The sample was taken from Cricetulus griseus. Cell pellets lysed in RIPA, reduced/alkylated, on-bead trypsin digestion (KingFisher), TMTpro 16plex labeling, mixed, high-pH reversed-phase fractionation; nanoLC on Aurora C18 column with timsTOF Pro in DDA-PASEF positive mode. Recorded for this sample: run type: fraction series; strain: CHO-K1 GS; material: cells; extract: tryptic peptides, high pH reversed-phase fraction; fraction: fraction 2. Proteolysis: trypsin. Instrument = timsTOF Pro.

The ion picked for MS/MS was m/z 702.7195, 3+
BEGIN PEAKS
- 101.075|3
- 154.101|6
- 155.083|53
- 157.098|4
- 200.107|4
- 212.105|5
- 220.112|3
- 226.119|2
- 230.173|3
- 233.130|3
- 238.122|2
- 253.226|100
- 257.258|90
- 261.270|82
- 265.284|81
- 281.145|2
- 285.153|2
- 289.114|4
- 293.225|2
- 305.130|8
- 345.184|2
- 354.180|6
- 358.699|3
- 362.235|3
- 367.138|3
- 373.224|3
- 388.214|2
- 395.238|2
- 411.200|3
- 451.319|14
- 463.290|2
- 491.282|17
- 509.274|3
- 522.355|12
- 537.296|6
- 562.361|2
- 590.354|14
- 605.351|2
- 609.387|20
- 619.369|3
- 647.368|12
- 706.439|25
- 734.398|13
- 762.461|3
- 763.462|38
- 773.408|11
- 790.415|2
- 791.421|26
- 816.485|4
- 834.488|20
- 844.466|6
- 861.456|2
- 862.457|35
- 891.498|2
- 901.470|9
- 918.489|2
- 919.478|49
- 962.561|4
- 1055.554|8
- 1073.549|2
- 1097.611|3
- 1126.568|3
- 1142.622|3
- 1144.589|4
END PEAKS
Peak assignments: 155.083 int GP | 157.098 int VG | 226.119 int AGP | 362.235 b1 | 451.319 y1 | 491.282 b2 | 522.355 y2 | 537.296 y9-17^2 | 609.387 y3 | 619.369 a4 | 647.368 b4 | 706.439 y4 | 734.398 b5 | 763.462 y5 | 773.408 b6-18 | 791.421 b6 | 816.485 y6-18 | 862.457 b7 | 901.470 b8-18 | 919.478 b8 | 962.561 y7 | 1073.549 b10 | 1126.568 b11-18 | 1144.589 b11
Top hit: (tmtpro)-GEVGSGAGPGAQAGPSAK(tmtpro) [0.99]
Theoretical neutral mass: 2105.1362 Da
Precursor mass error: +0.2 ppm
Share of listed intensity explained: 42%
Backbone bonds with an ion: 14 of 17
Observed mass: 2105.137 Da
Order taken from the database: V3-G4, P9-G10, Q12-A13